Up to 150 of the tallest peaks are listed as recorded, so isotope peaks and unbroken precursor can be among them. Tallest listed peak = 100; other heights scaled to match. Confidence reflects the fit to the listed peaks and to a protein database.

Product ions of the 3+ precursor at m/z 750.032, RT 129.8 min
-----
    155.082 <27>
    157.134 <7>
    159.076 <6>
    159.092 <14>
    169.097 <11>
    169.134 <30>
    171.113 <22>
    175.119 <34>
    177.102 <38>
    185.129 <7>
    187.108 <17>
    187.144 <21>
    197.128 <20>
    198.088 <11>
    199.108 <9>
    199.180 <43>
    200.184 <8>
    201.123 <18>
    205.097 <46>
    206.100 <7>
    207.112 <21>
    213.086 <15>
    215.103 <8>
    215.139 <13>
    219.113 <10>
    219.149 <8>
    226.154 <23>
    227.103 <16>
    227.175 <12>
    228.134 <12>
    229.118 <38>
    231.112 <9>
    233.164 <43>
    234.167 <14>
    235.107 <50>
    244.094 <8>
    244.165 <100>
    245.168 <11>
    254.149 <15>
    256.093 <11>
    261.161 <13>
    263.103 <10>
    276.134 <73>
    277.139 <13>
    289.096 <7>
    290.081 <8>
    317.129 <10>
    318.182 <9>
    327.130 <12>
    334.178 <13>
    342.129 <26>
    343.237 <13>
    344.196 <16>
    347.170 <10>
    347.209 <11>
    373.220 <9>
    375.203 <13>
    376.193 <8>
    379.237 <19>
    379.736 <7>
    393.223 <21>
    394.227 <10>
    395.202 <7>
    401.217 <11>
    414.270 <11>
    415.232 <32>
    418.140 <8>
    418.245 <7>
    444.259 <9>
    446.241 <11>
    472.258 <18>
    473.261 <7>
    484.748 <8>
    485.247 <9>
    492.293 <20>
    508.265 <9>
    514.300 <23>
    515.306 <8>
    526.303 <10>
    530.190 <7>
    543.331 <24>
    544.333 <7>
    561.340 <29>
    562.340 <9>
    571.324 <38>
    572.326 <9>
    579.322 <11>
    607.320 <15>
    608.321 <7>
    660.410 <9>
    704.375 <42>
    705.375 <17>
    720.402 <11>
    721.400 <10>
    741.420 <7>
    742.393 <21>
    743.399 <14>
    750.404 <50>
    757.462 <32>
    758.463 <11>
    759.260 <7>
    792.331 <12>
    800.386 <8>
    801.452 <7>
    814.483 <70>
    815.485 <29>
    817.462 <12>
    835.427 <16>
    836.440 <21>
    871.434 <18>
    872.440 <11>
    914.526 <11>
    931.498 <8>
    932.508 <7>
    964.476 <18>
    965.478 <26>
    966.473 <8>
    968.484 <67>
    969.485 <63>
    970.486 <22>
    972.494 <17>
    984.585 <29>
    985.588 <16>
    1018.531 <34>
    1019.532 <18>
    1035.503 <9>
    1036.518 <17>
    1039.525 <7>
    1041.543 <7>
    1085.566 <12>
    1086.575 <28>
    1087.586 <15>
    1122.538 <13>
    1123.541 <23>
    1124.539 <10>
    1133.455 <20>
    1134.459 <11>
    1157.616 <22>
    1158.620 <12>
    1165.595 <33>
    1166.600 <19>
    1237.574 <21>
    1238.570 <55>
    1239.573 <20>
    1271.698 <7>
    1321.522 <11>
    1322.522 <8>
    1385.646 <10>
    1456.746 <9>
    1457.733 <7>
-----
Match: GFAVAGC(+57.02)EPDEMGIGPVFAVPK
Confidence: high
Modifications: carbamidomethylation on C7
Calculated monoisotopic mass: 2247.0704 Da
Protein match: Acetyl-CoA acetyltransferase / thiolase (atoB, Q1LM94)
Protein positions: 277-298
Protein's organism: Cupriavidus metallidurans
Stretches of unproven order: G1-F2, G6-E8, P9-E11, P21-K22
Ion assignments: 244.165 y2 | 276.134 b3 | 814.483 y8 | 205.097 b2 | 177.102 a2 | 415.232 internal-PVFA | 757.462 y7 | 984.585 y10 | 815.485 y8 iso1 | 561.340 y5 | 342.129 internal-EPD | 226.154 y2-H2O | 514.300 internal-PVFAV | 1133.455 b11 | 379.237 y7 2+ | 344.196 internal-PVF | 985.588 y10 iso1 | 254.149 internal-GPV | 343.237 y3 | 277.139 b3 iso1 | 375.203 b4 | 228.134 internal-VAG | 792.331 b8 | 446.241 b5 | 1321.522 b13 | 347.209 a4 | 401.217 internal-GPVF | 245.168 y2 iso1 | 414.270 y4 | 758.463 y7 iso1 | 1134.459 b11 iso1 | 1124.539 precursor 2+ | 318.182 internal-FAV | 660.410 y6 | 562.340 y5 iso1 | 1456.746 y14 | 485.247 b6-H2O | 418.140 internal-AGC(+57.02)E | 515.306 internal-PVFAV iso1 | 1322.522 b13 iso1 | 289.096 internal-AGC(+57.02) | 206.100 b2 iso1 | 530.190 internal-PDEMG | 418.245 a5 | 379.736 y7 2+ iso1

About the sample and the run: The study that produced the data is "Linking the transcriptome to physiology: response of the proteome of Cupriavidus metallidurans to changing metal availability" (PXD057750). Species sampled: Cupriavidus metallidurans CH34. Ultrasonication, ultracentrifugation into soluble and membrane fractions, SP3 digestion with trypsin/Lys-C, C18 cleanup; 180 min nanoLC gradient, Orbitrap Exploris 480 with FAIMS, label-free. Sample details: medium: Tris-buffered mineral salt medium with sodium gluconate. The digesting enzyme was trypsin. Precursors were fragmented using HCD; instrument: Orbitrap Exploris 480.